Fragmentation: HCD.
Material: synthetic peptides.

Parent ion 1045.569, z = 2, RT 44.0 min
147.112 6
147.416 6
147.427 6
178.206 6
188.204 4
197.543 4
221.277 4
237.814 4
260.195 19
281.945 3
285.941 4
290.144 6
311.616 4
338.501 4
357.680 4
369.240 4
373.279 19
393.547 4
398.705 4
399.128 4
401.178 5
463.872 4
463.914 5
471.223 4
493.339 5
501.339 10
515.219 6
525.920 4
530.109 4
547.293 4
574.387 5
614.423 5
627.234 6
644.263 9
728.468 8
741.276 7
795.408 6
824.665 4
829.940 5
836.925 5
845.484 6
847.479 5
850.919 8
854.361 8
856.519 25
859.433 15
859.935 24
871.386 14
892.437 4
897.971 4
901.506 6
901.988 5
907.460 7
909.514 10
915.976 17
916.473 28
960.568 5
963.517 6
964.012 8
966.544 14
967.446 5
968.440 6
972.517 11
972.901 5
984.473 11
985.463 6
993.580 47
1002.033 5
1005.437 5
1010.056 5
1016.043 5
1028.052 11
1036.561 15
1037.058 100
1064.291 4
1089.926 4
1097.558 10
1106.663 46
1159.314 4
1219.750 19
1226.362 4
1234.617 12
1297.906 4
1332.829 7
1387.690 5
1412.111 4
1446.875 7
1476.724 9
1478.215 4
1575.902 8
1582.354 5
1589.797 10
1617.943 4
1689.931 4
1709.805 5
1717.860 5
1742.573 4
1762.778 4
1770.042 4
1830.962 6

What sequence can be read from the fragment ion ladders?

Precursor at m/z 1045.569 and 2+, hence neutral mass 2089.123 Da.

y ladder from the C-terminus, baseline water + proton = 19.018:
y1 147.112: +128.094 = K
y2 260.195: +113.083 = L/I
y3 373.279: +113.084 = L/I
y4 501.339: +128.060 = Q
y5 614.423: +113.084 = L/I
y6 728.468: +114.045 = N
y7 856.519: +128.051 = Q
y8 993.580: +137.061 = H
y9 1106.663: +113.083 = L/I
y10 1219.750: +113.087 = L/I
y11 1332.829: +113.079 = L/I
y12 1446.875: +114.046 = N
y13 1575.902: +129.027 = E
Intact peptide (MH+) less the final y ion: 514.23 = an open gap

b series, N-terminal residue first, counted from a proton (1.007):
b? 401.178: +400.171 = an open gap
b? 515.219: +114.041 = N
b? 644.263: +129.044 = E
b? 871.386: +227.123 = tentatively A + R, or L/I + N, or Q + V, order unknown
b? 984.473: +113.087 = L/I
b? 1097.558: +113.085 = L/I
b? 1234.617: +137.059 = H
b? 1476.724: +242.107 = tentatively E + L/I, or N + Q, order unknown
b? 1589.797: +113.073 = L/I
b? 1717.860: +128.063 = Q
b? 1830.962: +113.102 = L/I
Going from the last b ion to the whole peptide (MH+ minus water): 241.16 = tentatively L/I + Q, order unknown

Result: <gap 400.171>NENLLLHQNLQLLK, incomplete where a mass is shown. Read L as L or I.

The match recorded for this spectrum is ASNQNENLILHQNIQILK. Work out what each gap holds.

400.171 = ASNQ (calculated 400.171)
The whole peptide comes to 2089.128 Da, against 2089.123 measured.

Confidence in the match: 99%
Fragment ions: 1037.058 = p-NH3++ | 993.580 = y8 | 1106.663 = y9 | 916.473 = b16++ 13C | 856.519 = y7 | 859.935 = b15++ 13C | 1219.750 = y10 | 260.195 = y2 | 373.279 = y3 | 915.976 = b16++ | 859.433 = b15++ | 1036.561 = p-H2O++ | 871.386 = b8 | 966.544 = y16++ | 1234.617 = b11 | 984.473 = b9 | 972.517 = b17++ | 501.339 = y4 | 909.514 = y15++ | 1097.558 = b10 | 1589.797 = b14 | 644.263 = b6 | 1476.724 = b13 | 728.468 = y6 | 854.361 = b8-NH3 | 850.919 = b15-NH3++ | 964.012 = b17-NH3++ | 1575.902 = y13 | 1332.829 = y11 | 907.460 = b16-NH3++ | 1446.875 = y12 | 741.276 = b7-NH3 | 515.219 = b5 | 1830.962 = b16 | 795.408 = b14++ | 627.234 = b6-NH3 | 147.112 = y1 | 845.484 = y14++ | 963.517 = b17-H2O++ | 967.446 = b9-NH3 | 401.178 = b4 | 614.423 = y5 | 1010.056 = y17++ | 1717.860 = b15 | 471.223 = internal NENL